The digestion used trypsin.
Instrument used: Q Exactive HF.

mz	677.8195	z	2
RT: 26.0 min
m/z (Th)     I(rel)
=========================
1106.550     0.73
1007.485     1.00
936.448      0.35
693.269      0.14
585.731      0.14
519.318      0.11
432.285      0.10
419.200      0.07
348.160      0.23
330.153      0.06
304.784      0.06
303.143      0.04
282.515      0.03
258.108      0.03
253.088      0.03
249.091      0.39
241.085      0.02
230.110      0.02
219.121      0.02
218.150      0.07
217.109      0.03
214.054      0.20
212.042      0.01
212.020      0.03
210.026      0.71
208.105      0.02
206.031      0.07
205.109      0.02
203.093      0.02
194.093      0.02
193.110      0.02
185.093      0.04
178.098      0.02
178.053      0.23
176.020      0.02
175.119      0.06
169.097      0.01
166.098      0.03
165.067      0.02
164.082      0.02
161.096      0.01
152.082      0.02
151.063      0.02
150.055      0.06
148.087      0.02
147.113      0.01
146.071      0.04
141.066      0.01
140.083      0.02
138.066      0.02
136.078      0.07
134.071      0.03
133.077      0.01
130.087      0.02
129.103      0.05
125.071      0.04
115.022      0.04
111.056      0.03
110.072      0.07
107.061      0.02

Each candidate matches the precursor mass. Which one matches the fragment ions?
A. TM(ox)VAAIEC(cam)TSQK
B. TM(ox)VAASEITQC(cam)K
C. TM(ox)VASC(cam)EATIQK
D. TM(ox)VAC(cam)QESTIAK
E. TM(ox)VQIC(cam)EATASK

Answer: D
Matching b and y ions: 7 for A, 7 for B, 7 for C, 10 for D and 5 for E.

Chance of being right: 99%
Ion assignments:
| m/z | ion |
|---|---|
| 129.103 | y1-H2O+ |
| 130.087 | y1-NH3+ |
| 147.113 | y1+ |
| 185.093 | b2-CH4SO+ |
| 218.150 | y2+ |
| 249.091 | b2+ |
| 258.108 | QE internal |
| 330.153 | b3-H2O+ |
| 348.160 | b3+ |
| 419.200 | b4+ |
| 432.285 | y4+ |
| 519.318 | y5+ |
| 936.448 | y8+ |
| 1007.485 | y9+ |
| 1106.550 | y10+ |